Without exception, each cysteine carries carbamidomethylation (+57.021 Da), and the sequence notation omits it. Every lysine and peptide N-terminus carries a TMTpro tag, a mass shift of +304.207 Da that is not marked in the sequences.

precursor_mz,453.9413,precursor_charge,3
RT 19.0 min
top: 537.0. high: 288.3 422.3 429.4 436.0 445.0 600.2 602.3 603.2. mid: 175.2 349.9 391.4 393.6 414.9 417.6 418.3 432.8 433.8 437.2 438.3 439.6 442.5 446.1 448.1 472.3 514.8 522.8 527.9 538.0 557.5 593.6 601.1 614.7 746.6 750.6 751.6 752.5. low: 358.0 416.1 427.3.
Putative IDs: {"RLPNGTELR": 0.85, "other": 0.15}
Modified residues: only the fixed ones
Molecular formula: C52[13C]7H103N17[15N]2O17
Calculated mass: 1358.7955 Da
Error: +4.8 ppm
Backbone bonds with an ion: 3 of 8
From protein: DNA-3-methyladenine glycosylase (MPG, P29372)
Location: 110-118
Organism: Homo sapiens
Precursor neutral mass: 1358.802 Da
Fragment matches:
175.2 y1
288.3 y2 or y5++
448.1 precursor-H2O+++
472.3 b6++
537.0 b7++
593.6 b8++

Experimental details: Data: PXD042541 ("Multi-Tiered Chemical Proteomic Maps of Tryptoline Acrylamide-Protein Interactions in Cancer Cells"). Sample species: Homo sapiens. The digest was prepared with trypsin. Spectra were acquired by CID fragmentation. The fragment scans are low resolution (about ±0.5 m/z).